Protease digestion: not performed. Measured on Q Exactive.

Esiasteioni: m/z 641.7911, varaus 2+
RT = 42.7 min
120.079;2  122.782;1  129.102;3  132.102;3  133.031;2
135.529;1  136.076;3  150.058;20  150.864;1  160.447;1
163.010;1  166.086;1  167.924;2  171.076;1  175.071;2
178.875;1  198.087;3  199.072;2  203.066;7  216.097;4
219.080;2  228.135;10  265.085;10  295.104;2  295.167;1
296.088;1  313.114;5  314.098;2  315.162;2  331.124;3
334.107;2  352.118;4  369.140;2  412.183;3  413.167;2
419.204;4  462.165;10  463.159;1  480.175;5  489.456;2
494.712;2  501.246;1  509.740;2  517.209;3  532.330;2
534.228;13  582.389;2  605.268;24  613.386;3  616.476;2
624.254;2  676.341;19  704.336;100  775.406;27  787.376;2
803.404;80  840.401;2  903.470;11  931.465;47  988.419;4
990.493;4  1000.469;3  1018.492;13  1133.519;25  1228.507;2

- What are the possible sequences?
  RFDDAVVQSDM (firm)

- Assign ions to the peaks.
  150.058 is y1, 265.085 is y2, 352.118 is y3, 480.175 is y4, 419.204 is b3, 534.228 is b4, 605.268 is b5, 704.336 is b6, 803.404 is b7, 931.465 is b8, 1018.492 is b9, 1133.519 is b10, 334.107 is y3-H2O, 462.165 is y4-H2O, 517.209 is b4-NH3, 676.341 is a6, 775.406 is a7, 903.470 is a8, 990.493 is a9, 175.071 is int(SD-CO), 198.087 is int(QS-H2O), 203.066 is int(SD), 216.097 is int(QS), 228.135 is int(VQ), 313.114 is int(QSD-H2O), 331.124 is int(QSD), 120.079 is imm F

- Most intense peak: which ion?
  m/z 704.336 is due to b6, that is, the first 6 residues (RFDDAV), charge 1+.

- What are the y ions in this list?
  y1, y2, y3 and y4.

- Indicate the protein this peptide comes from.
  Heat shock cognate 71 kDa protein (HSPA8, P11142), residues 77 to 87.

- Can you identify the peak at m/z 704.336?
  m/z: 704.336 | Ion: b6 | Description: the first 6 residues (RFDDAV), charge 1+